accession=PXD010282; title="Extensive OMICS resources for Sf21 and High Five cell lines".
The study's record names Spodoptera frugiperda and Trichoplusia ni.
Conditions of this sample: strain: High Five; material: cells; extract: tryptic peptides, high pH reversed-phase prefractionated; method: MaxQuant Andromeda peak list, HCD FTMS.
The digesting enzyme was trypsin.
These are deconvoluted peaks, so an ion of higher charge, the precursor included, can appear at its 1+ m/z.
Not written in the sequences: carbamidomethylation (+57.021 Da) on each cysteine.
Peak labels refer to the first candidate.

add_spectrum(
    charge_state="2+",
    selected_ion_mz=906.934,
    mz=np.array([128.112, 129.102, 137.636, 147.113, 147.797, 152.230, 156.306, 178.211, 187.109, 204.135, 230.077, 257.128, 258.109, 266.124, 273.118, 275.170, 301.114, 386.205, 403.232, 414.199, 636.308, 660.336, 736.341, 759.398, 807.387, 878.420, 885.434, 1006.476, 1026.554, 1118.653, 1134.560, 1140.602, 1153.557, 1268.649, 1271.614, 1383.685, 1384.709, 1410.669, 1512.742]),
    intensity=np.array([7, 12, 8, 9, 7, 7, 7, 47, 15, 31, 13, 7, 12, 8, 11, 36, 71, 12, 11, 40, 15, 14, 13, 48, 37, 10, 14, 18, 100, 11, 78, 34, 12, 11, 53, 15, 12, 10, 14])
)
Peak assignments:
m/z 129.102: y(1)-18
m/z 147.113: y(1)
m/z 187.109: y(2)-17
m/z 204.135: y(2)
m/z 230.077: b(2)
m/z 258.109: internal-EQ
m/z 266.124: internal-QH
m/z 273.118: a(3)
m/z 275.170: y(3)
m/z 301.114: b(3)
m/z 386.205: y(4)-17
m/z 403.232: y(4)
m/z 414.199: b(4)
m/z 636.308: y(12)^2+
m/z 660.336: y(6)
m/z 736.341: b(7)
m/z 807.387: b(8)
m/z 878.420: b(9)
m/z 1006.476: b(10)
m/z 1134.560: y(11)
m/z 1153.557: b(11)
m/z 1271.614: y(12)
m/z 1512.742: y(14)
Top candidate: [Carbamyl]-ADALQHGAAQFEQQAGK (confidence 0.90)
Calculated monoisotopic mass: 1811.8551 Da | Bond coverage: 14 of 16 | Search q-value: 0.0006 | Residues whose order the peaks leave open: A1-D2, E12-Q13